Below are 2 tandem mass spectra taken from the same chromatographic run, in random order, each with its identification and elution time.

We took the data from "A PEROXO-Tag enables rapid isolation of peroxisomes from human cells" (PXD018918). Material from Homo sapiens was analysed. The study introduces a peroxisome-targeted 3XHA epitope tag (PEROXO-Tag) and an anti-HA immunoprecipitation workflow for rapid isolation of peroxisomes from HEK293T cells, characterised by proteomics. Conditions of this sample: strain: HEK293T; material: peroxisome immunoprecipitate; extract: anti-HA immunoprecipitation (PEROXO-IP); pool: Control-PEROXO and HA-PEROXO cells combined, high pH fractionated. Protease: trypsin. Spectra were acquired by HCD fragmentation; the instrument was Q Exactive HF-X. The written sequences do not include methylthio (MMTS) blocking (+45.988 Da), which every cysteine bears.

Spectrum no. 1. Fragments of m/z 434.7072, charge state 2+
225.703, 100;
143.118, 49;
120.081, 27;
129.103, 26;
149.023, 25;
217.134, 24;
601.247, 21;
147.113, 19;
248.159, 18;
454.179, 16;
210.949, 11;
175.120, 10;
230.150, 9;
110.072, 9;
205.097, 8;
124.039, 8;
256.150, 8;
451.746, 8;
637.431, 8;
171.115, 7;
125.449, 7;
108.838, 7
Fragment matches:
- y1 +K, 147.113
- y2 +T, 248.159
- y4 +GC, 454.179
- y5 +F, 601.247
- b2 +GL, 171.115
- y1-18, 129.103
- y2-18, 230.150
- a2, 143.118
- immonium F, 120.081
Top hit: GLPFGCTK (99%)
Recorded at 28.5 min

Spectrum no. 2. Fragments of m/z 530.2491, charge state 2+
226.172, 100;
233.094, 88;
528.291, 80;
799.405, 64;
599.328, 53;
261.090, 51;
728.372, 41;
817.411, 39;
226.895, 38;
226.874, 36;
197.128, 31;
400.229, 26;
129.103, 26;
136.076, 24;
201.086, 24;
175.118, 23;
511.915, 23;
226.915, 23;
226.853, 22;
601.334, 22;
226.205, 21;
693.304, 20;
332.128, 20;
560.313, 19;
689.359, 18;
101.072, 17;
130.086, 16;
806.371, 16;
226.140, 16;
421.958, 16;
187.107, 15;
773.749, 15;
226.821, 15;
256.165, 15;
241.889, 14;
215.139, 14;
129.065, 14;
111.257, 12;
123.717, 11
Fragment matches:
- y1 +R, 175.118
- y3 +PQ, 400.229
- y4 +Q, 528.291
- y5 +A, 599.328
- y6 +E, 728.372
- b3 +M(+15.99)SP, 332.128
- immonium Q, 101.072
Top hit: M(+15.99)SPEAQPQR (99%)
Recorded at 14.9 min